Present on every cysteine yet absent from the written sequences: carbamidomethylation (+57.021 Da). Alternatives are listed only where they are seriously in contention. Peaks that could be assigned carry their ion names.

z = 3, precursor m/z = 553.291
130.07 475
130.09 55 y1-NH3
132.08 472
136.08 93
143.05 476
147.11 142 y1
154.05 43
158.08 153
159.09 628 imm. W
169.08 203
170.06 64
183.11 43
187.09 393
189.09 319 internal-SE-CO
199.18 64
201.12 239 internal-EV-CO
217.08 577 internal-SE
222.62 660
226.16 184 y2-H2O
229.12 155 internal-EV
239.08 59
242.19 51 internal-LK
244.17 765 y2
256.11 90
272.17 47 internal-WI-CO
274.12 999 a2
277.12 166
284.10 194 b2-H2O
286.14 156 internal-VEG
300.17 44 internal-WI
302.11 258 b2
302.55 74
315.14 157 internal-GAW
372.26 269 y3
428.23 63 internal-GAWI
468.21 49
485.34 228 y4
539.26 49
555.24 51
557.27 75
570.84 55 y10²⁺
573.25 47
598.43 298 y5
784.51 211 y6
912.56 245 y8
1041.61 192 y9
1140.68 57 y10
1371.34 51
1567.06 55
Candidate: DWSEVEGAWILKPK (0.99)
Elemental formula: C78H116N18O22
Monoisotopic mass: 1656.8512 Da
Cleavages seen: 10 of 13
Source protein: Uncharacterized protein (KK1_004254, A0A151ST65)
Residues: 88-101
Species: Cajanus cajan
Measured neutral mass: 1656.851 Da
Order not fixed by the main ion series: D1-W2, S3-E4, G7-A8

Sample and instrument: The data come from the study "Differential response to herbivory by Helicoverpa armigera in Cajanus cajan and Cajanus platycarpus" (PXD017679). Sample species: Cajanus cajan. Recorded for this sample: material: leaf. The digest was prepared with trypsin. Instrument used: Q Exactive HF.